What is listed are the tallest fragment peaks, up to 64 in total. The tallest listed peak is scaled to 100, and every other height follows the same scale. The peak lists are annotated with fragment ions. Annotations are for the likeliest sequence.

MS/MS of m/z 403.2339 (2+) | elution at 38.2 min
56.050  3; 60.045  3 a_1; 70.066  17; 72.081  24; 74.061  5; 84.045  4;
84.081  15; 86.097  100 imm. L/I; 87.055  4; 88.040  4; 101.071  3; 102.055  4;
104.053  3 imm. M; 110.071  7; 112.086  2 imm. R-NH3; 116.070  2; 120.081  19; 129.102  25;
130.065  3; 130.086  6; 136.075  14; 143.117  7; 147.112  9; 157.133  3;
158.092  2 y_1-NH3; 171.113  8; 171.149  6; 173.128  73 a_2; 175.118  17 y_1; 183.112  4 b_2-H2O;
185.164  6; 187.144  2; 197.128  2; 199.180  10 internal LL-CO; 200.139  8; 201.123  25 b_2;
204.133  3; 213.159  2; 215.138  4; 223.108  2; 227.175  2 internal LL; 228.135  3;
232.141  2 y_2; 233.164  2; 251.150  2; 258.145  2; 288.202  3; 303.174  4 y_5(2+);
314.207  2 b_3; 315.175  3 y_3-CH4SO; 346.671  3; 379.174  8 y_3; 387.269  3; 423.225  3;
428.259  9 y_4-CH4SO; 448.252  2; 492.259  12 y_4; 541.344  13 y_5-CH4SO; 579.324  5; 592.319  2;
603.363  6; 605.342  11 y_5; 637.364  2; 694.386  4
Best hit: SLLIM[+15.9949]GR
Chance of being right: 99%
PTMs: oxidation on M5 | Chemical formula: C34H64N10O10S | Protein: glutamine--fructose-6-phosphate transaminase (isomerizing) (100122547, A0A7M7IND0) | Position in protein: 550-556 | Protein's organism: Nasonia vitripennis

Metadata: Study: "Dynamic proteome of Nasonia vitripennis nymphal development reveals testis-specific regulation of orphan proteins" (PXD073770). Species: Nasonia vitripennis. The digesting enzyme was trypsin. For these measurements the instrument was Q Exactive HF.